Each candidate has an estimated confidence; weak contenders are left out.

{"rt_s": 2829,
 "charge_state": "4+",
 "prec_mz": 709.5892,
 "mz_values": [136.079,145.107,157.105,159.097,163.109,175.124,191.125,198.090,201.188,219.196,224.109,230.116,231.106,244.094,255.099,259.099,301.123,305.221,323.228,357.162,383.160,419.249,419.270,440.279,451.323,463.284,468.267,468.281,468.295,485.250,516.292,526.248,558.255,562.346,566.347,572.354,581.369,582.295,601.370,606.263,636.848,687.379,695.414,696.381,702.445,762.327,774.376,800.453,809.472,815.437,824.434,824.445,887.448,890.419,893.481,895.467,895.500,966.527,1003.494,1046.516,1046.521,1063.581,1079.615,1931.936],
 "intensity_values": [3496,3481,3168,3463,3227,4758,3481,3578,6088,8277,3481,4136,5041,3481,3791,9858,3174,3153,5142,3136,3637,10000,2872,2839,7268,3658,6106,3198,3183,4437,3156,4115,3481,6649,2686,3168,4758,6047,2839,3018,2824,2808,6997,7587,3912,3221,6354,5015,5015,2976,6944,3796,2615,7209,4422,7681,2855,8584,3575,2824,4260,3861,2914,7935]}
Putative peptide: [+304.2054]-YLNEAALGDANADAINSGTFFGAQT, probability 90%
Elemental formula: C117[13C]7H187N32[15N]O43 | Monoisotopic mass: 2834.3666 Da | Precursor mass error: -13.7 ppm | Explained intensity: 17% | Backbone bonds with an ion: 7 of 24 | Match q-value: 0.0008 | Source protein: Ribulose bisphosphate carboxylase/oxygenase activase, chloroplastic (Ahy_B03g063052, A0A444ZW91) | Location: 235-259 | Taxon: Arachis hypogaea | Observed mass: 2834.328 Da
Ions assigned: 468.281 is b1, 581.369 is b2, 695.414 is b3, 824.445 is b4, 895.467 is b5, 966.527 is b6, 1079.615 is b7, 230.116 is y2-H2O, 440.279 is a1, 136.079 is imm. Y

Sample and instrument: Sample: Arachis hypogaea. Sample conditions: run type: fraction series; material: shell; extract: high-pH reversed-phase peptide fraction; itraq channels: mixed treatment conditions. The proteins were cleaved with trypsin. Data were collected on TripleTOF 5600.